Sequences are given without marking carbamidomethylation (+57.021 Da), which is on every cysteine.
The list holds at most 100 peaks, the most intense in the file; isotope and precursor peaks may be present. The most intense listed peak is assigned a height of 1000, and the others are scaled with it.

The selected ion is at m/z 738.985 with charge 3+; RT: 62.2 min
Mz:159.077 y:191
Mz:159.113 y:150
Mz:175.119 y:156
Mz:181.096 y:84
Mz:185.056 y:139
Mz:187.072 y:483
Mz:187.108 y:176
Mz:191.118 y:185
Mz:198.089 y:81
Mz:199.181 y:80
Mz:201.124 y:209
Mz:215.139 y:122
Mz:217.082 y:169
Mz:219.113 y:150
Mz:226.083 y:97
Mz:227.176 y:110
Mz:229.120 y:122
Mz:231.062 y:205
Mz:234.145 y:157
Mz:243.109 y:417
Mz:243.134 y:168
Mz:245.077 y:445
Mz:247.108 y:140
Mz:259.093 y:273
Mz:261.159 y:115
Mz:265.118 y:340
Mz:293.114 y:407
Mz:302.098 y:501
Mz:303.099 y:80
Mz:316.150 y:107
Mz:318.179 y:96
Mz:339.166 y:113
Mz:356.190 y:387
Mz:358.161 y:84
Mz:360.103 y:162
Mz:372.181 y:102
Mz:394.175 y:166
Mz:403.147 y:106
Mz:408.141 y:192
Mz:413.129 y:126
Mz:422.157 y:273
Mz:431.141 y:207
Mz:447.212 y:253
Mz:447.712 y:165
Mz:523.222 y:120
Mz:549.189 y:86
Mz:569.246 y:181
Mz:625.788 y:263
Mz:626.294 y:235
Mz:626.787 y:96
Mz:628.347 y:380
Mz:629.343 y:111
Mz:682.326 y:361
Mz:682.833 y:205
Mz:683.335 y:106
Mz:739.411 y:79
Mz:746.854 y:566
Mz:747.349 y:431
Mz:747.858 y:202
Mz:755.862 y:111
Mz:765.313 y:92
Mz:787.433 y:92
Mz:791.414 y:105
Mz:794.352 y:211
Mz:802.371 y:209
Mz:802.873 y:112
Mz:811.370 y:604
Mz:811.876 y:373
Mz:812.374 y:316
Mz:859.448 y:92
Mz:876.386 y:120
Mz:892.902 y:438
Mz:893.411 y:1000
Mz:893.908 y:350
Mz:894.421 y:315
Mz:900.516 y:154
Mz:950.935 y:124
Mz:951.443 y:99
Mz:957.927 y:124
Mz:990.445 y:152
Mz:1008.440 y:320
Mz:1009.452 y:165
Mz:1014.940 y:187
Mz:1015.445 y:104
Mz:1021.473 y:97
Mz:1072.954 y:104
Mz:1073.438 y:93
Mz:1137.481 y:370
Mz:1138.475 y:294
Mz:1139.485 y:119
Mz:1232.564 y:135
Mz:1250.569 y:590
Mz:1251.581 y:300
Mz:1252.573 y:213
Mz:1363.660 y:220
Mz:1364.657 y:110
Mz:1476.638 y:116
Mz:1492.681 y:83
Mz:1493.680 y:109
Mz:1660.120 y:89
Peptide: ADDEYEEILEDVRDECSK
How sure: 99%
Modified residues: only the fixed ones
Elemental formula: C90H139N23O40S
Monoisotopic mass: 2213.9270 Da
Observed mass: 2213.933 Da
Ions assigned:
159.077  a2
187.072  b2
199.181  internal IL-CO
215.139  internal EI-CO
217.082  internal DE-CO
227.176  internal IL
231.062  internal DD
234.145  y2
243.134  internal EI
245.077  internal DE
259.093  internal EE
265.118  internal EY-CO
293.114  internal EY
302.098  b3
303.099  b3 isotope
358.161  internal LED
360.103  internal DDE
394.175  y3
403.147  a4
408.141  internal DEY
413.129  b4-H2O
422.157  internal EYE
431.141  b4
447.212  y7++
447.712  y7++ isotope
523.222  y4
569.246  y9++
625.788  y10++
626.294  y10++ isotope
682.326  y11++
682.833  y11++ isotope
683.335  y11++ 2nd isotope
746.854  y12++
794.352  y6
802.371  y13-H2O++
802.873  y13-H2O++ isotope
811.370  y13++
811.876  y13++ isotope
812.374  y13++ 2nd isotope
876.386  y7-NH3
892.902  y14++
893.411  y7
894.421  y7 isotope
1008.440  y8
1009.452  y8 isotope
1014.940  y16++
1015.445  y16++ isotope
1137.481  y9
1138.475  y9 isotope
1139.485  y9 2nd isotope
1232.564  y10-H2O
1250.569  y10
1251.581  y10 isotope
1363.660  y11
1364.657  y11 isotope
1492.681  y12
1493.680  y12 isotope

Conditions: Apparently 1 µg total protein injected on a Q Exactive with a 12 cm column at room temperature; acetic acid may have been used in extraction. Proteins were cut into peptides with trypsin. Fragmentation | HCD.